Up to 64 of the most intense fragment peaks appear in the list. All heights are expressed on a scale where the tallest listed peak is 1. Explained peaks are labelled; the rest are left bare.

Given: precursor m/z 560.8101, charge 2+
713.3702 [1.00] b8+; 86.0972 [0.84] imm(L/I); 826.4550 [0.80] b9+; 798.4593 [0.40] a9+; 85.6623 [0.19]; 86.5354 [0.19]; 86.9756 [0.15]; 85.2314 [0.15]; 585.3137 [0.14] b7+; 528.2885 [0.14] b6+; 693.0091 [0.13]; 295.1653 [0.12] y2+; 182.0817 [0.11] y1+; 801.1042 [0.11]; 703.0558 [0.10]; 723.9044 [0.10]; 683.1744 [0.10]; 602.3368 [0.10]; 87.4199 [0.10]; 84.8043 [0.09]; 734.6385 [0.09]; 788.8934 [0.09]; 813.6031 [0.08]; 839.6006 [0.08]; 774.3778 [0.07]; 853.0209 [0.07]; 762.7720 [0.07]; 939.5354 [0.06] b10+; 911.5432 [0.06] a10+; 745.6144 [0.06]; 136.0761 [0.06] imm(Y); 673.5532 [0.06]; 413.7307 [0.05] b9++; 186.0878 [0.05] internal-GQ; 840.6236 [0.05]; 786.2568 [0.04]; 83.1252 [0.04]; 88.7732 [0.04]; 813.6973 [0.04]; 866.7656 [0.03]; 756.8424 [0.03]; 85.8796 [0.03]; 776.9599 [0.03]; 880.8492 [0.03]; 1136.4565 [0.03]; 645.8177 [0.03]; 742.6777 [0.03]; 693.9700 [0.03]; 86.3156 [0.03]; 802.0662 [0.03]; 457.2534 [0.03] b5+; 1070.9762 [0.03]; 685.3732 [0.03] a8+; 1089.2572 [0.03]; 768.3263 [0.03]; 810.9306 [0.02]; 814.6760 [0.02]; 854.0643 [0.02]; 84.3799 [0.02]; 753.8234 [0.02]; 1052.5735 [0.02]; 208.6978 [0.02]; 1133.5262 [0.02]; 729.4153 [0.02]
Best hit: RAAGTAGQLLY
How sure: 0.99
Other possibilities: -
Molecular formula: C49H81N15O15; Mass error: +1.8 ppm; Share of listed intensity explained: 56%; Species: Homo sapiens; Neutral mass: 1119.606 Da; Residues the ladder does not order: R1-T5

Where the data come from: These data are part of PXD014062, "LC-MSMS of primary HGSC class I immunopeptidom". The biological material was derived from Homo sapiens. Sample details: material: ovarian tumor tissue; clinical group: high-grade serous ovarian carcinoma; extract: MHC class I immunoprecipitated peptides (W6/32). Take into account that no protease digestion was applied to these peptides. Data were collected on Q Exactive HF.